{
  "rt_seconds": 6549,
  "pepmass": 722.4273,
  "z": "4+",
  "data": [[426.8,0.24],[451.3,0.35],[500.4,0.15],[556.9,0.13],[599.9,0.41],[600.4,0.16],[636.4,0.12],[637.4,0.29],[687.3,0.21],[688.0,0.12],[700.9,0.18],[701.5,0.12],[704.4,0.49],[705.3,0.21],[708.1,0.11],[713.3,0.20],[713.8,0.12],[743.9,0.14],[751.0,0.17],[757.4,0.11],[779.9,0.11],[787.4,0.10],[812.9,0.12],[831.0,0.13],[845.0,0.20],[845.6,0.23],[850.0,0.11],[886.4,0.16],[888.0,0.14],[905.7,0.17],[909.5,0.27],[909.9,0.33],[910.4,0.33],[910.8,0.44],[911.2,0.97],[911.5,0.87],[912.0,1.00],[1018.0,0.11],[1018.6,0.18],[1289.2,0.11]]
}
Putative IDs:
  [+304.2071]-K[+304.2071]DFINFISDK[+304.2071]EWK[+304.2071] [firm]
Modifications: a TMTpro tag on the N-terminus, a TMTpro tag on K1, a TMTpro tag on K10 and a TMTpro tag on K13
Molecular formula: C111[13C]28H216N22[15N]8O34
Monoisotopic mass: 2885.6797 Da
Intensity explained: 31%
Backbone bonds with an ion: 11 of 12
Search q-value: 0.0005
Protein match: Thioredoxin-related transmembrane protein 1 (TMX1, Q9H3N1)
Position in protein: 121-133
Taxon: Homo sapiens
Stretches of unproven order: K1-D2
Assignments: 451.3 = y1 | 637.4 = y2 | 599.9 = y4²⁺ | 700.9 = y6²⁺ | 757.4 = y7²⁺ | 831.0 = y8²⁺ | 888.0 = y9²⁺ | 1018.0 = y11²⁺ | 426.8 = b2²⁺ | 500.4 = b3²⁺ | 556.9 = b4²⁺ | 687.3 = b6²⁺ | 743.9 = b7²⁺ | 787.4 = b8²⁺ | 845.0 = b9²⁺ | 708.1 = b10³⁺ | 751.0 = b11³⁺

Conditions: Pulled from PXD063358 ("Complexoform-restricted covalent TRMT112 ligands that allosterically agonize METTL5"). Sample organism: Homo sapiens. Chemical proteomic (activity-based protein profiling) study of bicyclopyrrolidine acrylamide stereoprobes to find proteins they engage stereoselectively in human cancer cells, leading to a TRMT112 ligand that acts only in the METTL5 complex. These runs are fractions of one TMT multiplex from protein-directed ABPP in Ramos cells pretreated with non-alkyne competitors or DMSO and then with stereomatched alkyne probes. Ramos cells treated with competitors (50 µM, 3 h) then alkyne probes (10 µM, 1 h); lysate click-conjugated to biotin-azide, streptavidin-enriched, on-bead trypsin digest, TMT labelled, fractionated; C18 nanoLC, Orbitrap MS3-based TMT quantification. Sample conditions: strain: Ramos; material: cells; extract: streptavidin enrichment of probe-labelled proteins (protein-directed ABPP); method: TMT multiplex, MS3, Orbitrap; multiplexed conditions: DMSO or competitors FWG-1A, FWG-1B, FWG-2A, FWG-2B (50 µM, 3 h) followed by alkyne probes FWG-3A, FWG-3B, FWG-4A, FWG-4B (10 µM, 1 h); fraction: 01. Digestion of the proteins employed trypsin. Which fragmentation method? CID. Fragment tolerance: 0.5 m/z.